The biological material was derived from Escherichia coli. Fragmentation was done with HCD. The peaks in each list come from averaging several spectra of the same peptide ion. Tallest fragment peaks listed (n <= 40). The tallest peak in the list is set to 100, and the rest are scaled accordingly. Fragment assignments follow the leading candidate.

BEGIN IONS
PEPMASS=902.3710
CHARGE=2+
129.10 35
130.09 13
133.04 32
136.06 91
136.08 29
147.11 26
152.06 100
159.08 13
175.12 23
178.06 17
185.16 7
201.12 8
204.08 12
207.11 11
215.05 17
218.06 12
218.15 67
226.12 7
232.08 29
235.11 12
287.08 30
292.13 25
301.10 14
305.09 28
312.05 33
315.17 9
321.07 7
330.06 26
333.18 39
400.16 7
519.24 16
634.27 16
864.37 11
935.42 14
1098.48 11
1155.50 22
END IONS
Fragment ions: 129.10 -> y1-H2O, 130.09 -> y1-NH3, 133.04 -> immonium C(cam), 136.08 -> immonium Y, 147.11 -> y1, 201.12 -> y2-NH3, 204.08 -> a2, 218.15 -> y2, 232.08 -> b2, 287.08 -> C(cam)GS-H2O internal, 292.13 -> GYA internal, 305.09 -> C(cam)GS internal, 315.17 -> y3-H2O, 333.18 -> y3, 519.24 -> y5, 634.27 -> y6, 864.37 -> y8, 935.42 -> y9, 1098.48 -> y10, 1155.50 -> y11
Proposed sequence: AC(cam)C(cam)GSLGYAMVDADN(deam)AK
Conf.: 99%
Modifications: carbamidomethylation on C2, carbamidomethylation on C3 and deamidation on N15 | Calculated monoisotopic mass: 1802.7274 Da | Backbone bonds with an ion: 10 of 16 | Order taken from the database: A1-C2, C3-L6, M10-V11, A13-D14